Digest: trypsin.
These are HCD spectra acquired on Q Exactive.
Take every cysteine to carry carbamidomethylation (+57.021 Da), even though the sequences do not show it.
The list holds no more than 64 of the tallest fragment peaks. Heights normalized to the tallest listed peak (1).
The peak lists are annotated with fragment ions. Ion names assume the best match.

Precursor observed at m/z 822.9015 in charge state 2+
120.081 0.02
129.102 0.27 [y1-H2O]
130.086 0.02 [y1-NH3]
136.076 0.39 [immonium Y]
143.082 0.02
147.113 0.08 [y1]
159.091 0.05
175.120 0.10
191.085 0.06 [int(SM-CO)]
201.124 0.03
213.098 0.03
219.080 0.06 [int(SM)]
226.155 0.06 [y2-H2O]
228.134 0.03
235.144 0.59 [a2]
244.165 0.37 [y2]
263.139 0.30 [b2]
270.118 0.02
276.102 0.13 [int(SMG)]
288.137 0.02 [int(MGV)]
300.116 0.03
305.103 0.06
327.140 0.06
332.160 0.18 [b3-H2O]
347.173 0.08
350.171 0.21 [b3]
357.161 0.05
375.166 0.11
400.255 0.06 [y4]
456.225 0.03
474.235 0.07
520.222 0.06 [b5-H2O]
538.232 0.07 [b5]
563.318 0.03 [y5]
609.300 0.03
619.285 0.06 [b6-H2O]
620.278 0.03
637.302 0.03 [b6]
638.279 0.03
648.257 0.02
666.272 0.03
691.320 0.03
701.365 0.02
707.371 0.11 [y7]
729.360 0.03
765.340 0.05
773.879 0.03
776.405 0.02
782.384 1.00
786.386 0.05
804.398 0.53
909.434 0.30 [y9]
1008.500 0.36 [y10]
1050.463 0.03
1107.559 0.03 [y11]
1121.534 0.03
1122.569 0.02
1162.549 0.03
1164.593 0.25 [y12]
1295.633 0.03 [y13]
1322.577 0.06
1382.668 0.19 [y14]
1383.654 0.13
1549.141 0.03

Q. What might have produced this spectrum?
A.
* YVSMGVVSDGSYGVPK (0.99)

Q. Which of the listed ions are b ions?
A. b2, b3, b5 and b6.